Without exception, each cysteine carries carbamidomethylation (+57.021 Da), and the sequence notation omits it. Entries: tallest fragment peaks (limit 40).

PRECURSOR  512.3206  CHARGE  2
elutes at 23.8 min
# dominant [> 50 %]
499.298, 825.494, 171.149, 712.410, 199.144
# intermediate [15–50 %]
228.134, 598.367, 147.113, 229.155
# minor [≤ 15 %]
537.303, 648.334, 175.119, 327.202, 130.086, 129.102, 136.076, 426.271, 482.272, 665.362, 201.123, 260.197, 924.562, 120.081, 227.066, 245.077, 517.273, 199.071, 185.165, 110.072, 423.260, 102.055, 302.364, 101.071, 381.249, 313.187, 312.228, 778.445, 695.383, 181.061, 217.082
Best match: VVINVPVQR, 0.99
Modified residues: none | Theoretical neutral mass: 1022.6237 Da | Cleavages seen: 6 of 8 | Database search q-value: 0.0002 | Observed mass: 1022.627 Da | Peptide ends: one end was not made by the enzyme | Residues the ladder does not order: P6-Q8
Annotated peaks: 499.298 -> y4 | 825.494 -> y7 | 171.149 -> a2 | 712.410 -> y6 | 199.144 -> b2 | 228.134 -> internal-IN | 598.367 -> y5 | 175.119 -> y1 | 327.202 -> internal-VIN | 426.271 -> b4 | 482.272 -> y4-NH3 | 924.562 -> y8 | 101.071 -> Imm-Q | 312.228 -> b3 | 695.383 -> y6-NH3

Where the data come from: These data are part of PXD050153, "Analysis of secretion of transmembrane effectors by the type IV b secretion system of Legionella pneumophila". Organism(s): Legionella pneumophila. Digestion was done with trypsin. The measurements used Q Exactive as the mass spectrometer and HCD for fragmentation.